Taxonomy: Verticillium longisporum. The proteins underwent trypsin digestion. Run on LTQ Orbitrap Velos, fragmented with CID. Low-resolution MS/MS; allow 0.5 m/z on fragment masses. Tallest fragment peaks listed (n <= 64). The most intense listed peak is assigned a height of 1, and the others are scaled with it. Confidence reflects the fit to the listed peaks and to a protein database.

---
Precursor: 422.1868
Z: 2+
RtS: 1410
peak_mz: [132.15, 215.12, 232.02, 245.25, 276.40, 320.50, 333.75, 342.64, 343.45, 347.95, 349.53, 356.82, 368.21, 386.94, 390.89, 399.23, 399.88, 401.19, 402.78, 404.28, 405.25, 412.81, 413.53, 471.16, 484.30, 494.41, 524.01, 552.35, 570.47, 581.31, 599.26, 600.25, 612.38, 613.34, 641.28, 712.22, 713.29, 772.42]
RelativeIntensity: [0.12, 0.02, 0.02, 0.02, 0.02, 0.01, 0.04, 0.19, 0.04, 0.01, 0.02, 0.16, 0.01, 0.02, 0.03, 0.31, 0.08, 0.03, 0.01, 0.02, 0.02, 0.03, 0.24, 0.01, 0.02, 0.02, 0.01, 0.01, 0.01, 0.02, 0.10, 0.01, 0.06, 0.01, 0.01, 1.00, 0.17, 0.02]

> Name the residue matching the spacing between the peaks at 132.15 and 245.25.
The gap is 113.10, which matches leucine or isoleucine (L/I), residue mass 113.08.

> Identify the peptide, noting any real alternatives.
AC(+57.02)DHDII
Confidence in the match: strong

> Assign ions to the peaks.
132.15 y1+, 215.12 b2-NH3+, 232.02 b2+, 245.25 y2+, 356.82 b6++, 386.94 y6++, 413.53 precursor-H2O++, 599.26 b5+, 600.25 b5+ isotope, 612.38 y5+, 613.34 y5+ isotope, 712.22 b6+, 713.29 b6+ isotope

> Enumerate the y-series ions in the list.
y1, y2, y5 and y6.

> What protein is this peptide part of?
Peptide hydrolase (BN1708_009560, A0A0G4KJD5), residues 1381 to 1387; number of other genes with the same peptide: 3.

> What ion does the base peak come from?
The signal at m/z 712.22 corresponds to b6+, namely the first 6 residues (ACDHDI), charge 1+.